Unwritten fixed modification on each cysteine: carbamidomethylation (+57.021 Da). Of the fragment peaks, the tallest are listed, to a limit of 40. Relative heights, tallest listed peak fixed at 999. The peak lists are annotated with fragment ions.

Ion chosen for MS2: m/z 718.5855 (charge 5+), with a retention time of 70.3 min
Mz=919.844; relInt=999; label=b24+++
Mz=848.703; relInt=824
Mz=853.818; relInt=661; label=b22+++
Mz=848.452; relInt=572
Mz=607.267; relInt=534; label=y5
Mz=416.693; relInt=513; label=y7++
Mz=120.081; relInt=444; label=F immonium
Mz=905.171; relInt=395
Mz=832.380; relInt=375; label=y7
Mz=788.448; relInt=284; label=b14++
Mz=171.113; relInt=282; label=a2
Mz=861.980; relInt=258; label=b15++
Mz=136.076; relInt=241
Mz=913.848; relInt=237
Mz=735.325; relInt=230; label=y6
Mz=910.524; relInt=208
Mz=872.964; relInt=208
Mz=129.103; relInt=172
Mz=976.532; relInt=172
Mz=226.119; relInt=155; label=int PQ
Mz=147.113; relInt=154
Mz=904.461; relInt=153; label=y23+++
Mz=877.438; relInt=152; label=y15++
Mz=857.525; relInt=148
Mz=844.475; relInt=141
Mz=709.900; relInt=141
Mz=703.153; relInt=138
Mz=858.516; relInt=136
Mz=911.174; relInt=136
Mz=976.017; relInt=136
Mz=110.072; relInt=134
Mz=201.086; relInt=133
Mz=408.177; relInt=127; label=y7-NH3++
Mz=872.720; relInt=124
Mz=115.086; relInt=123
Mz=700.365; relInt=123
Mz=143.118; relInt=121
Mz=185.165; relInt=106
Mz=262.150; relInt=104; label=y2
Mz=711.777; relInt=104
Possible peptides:
1) TPPRVLTLSERPLDFLDLERPLPTPQSEESR (prob. 0.90)
Monoisotopic mass: 3587.8948 Da; Precursor mass error: -1.0 ppm; Matched intensity: 51%; Cleavages seen: 9 of 30; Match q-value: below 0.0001; From protein: Mitochondrial fission factor (Mff, Q6PCP5); Position in protein: 89-119; Organism: Mus musculus

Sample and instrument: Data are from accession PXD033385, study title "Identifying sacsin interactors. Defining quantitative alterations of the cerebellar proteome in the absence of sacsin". Species listed for the study: Homo sapiens and Mus musculus. Sample conditions: strain: C57BL/6; material: cerebellum; genotype: wild type; extract: whole tissue lysate (8 M urea); method: Orbitrap Exploris 480. The sample was digested using trypsin. Fragmentation by HCD.